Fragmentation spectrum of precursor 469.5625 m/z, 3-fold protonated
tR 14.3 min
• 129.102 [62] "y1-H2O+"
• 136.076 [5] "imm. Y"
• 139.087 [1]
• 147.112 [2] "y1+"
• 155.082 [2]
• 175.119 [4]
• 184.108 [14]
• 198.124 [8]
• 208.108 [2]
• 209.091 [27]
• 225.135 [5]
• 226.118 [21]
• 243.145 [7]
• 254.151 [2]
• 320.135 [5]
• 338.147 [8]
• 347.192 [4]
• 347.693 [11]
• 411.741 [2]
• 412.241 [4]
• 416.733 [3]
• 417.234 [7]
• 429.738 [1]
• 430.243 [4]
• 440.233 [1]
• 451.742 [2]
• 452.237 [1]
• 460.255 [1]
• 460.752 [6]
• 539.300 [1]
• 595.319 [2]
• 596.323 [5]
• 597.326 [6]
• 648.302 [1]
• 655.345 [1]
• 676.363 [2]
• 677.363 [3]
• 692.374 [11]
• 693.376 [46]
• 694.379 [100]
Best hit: YSC(+57.02)KVTHGPETK
Confidence: 0.60
Not ruled out: something unlisted (0.40)

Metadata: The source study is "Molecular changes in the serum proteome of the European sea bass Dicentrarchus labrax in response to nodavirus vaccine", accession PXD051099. Sample origin: Dicentrarchus labrax. The study characterises the serum proteome of European sea bass by shotgun proteomics and compares serum from fish vaccinated against red-spotted grouper nervous necrosis nodavirus (RGNNV) with serum from unvaccinated fish. The sample: material: blood serum. For digestion, trypsin was used. Spectrometer: Orbitrap Exploris 480.